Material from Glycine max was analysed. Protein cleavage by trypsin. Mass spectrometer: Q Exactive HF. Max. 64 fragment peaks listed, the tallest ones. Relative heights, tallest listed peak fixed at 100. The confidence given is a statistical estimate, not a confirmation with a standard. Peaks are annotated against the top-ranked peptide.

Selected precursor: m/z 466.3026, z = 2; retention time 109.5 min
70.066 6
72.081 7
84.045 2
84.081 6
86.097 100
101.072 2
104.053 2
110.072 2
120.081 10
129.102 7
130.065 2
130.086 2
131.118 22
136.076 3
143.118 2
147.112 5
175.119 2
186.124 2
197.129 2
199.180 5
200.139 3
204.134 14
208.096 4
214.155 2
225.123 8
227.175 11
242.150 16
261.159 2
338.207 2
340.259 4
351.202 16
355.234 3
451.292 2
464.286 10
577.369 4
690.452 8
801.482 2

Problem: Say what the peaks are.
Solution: 147.112 [y1] | 204.134 [y2] | 351.202 [y3] | 464.286 [y4] | 577.369 [y5] | 690.452 [y6] | 242.150 [b2] | 355.234 [b3] | 129.102 [y1-H2O] | 130.086 [y1-NH3] | 186.124 [y2-H2O] | 801.482 [y7-NH3] | 225.123 [b2-NH3] | 338.207 [b3-NH3] | 451.292 [b4-NH3] | 214.155 [a2] | 199.180 [LI-CO internal] | 227.175 [LI internal] | 261.159 [LF internal] | 340.259 [LIL internal] | 84.045 [imm Q-NH3] | 84.081 [imm K-NH3] | 86.097 [imm L/I] | 101.072 [imm Q] | 120.081 [imm F]

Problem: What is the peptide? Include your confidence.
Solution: {"LQLILFGK": "99%"}

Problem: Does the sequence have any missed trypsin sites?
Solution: No, none.

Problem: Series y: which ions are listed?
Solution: y1, y2, y3, y4, y5 and y6.

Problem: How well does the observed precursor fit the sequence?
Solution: That is an error of +0.4 ppm, since the calculated m/z is 466.3024.

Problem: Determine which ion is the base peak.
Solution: m/z 86.097 = imm L/I; the immonium ion of leucine or isoleucine.